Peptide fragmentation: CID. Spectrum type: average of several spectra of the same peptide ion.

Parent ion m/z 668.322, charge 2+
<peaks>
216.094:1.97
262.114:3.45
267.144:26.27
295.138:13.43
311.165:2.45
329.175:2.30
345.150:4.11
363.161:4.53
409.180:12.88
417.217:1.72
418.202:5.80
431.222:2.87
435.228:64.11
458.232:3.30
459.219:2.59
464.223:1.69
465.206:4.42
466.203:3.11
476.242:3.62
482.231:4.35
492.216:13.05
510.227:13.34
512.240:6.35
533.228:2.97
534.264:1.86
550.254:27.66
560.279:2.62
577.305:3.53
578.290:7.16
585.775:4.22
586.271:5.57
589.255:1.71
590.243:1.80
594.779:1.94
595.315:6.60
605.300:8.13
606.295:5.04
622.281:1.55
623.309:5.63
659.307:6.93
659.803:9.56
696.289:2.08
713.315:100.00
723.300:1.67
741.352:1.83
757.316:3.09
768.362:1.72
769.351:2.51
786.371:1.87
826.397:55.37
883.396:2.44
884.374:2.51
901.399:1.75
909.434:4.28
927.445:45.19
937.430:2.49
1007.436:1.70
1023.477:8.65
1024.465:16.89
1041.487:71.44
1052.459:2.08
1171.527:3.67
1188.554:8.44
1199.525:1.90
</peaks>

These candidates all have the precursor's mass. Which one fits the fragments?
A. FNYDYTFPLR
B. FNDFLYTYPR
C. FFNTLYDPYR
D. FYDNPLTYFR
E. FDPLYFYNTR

C
Matched b and y ions: 3 for A, 5 for B, 15 for C, 2 for D and 2 for E.

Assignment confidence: confident
Peaks accounted for:
* 435.228 = y3
* 550.254 = y4
* 713.315 = y5
* 826.397 = y6
* 927.445 = y7
* 464.223 = y7++
* 1041.487 = y8
* 1188.554 = y9
* 594.779 = y9++
* 295.138 = b2
* 409.180 = b3
* 510.227 = b4
* 623.309 = b5
* 786.371 = b6
* 901.399 = b7
* 417.217 = y3-H2O
* 418.202 = y3-NH3
* 533.228 = y4-NH3
* 696.289 = y5-NH3
* 909.434 = y7-H2O
* 1023.477 = y8-H2O
* 1024.465 = y8-NH3
* 512.240 = y8-H2O++
* 1171.527 = y9-NH3
* 585.775 = y9-H2O++
* 586.271 = y9-NH3++
* 492.216 = b4-H2O
* 605.300 = b5-H2O
* 768.362 = b6-H2O
* 769.351 = b6-NH3
* 884.374 = b7-NH3
* 267.144 = a2
* 482.231 = a4
* 595.315 = a5
* 659.307 = prec-H2O++
* 659.803 = prec-NH3++
* 216.094 = internal NT
* 262.114 = internal FN
* 311.165 = internal NTL-H2O
* 329.175 = internal NTL
* 345.150 = internal FNT-H2O
* 363.161 = internal FNT
* 476.242 = internal FNTL
* 606.295 = b5-H2O isotope